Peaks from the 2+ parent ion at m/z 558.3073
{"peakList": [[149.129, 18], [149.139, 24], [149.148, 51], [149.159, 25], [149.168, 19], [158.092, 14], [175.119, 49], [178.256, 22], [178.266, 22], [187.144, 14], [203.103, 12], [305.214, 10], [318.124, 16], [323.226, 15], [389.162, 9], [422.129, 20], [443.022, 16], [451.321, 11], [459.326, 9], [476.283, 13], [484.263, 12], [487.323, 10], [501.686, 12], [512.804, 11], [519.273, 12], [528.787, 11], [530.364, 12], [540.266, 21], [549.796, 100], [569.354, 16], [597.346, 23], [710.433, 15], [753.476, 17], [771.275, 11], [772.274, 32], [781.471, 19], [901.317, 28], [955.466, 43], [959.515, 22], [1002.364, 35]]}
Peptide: RGGNVILAC[+57.0215]R (secure)
Chemical formula: C45H82N18O13S; Monoisotopic mass: 1114.6029 Da; Bonds covered: 6 of 9; Protein match: Retinol dehydrogenase 13 (Rdh13, Q8CEE7); Species: Mus musculus
Identified fragments: {"y(1)": 175.119, "y(4)": 519.273, "y(9)": 959.515, "b(5)": 484.263, "b(6)": 597.346, "b(7)": 710.433, "b(8)": 781.471, "y(1)-NH3": 158.092, "y(2)-NH3": 318.124, "y(3)-NH3": 389.162, "a(6)": 569.354, "a(8)": 753.476, "p-NH3^2+": 549.796}

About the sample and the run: This one is from Mus musculus. Experimental condition: material: heart. Peptides were produced with trypsin as the protease. Spectra were recorded on Orbitrap Fusion Lumos using HCD fragmentation.